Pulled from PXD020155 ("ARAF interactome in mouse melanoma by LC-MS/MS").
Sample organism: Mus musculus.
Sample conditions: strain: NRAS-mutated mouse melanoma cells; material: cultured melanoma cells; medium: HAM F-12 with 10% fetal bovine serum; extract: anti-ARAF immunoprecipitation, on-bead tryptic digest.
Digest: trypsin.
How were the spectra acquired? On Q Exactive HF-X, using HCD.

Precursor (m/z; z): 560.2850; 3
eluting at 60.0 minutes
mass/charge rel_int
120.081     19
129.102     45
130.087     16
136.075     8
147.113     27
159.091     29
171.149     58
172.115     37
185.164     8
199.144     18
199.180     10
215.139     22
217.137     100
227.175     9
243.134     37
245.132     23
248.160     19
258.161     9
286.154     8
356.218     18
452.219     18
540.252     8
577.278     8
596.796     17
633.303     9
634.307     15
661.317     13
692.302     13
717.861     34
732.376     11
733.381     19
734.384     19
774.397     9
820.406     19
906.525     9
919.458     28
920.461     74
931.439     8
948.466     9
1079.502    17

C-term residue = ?
Lysine, i.e. K.

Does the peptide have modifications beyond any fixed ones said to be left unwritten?
The answer is no.

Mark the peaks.
y1+ +K: 147.11
y2+ +T: 248.16
y6+: 692.30
y7+ +K: 820.41
y8+ +Q: 948.47
y9+ +M: 1079.50
y9++: 540.25
y10++ +I: 596.80
y11++ +E: 661.32
y12++ +L: 717.86
y13++ +I: 774.40
b2+ +MI: 245.13
y1-H2O+: 129.10
y1-NH3+: 130.09
y8-NH3+: 931.44
a2+: 217.14
internal ILE: 356.22

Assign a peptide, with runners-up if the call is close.
1. MILEIMQKEADETK (0.99)

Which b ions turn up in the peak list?
b2.

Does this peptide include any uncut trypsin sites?
The enzyme failed to cut after K8, giving a count of 1.

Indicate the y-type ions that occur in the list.
y1, y2, y6, y7, y8, y9, y10, y11, y12 and y13.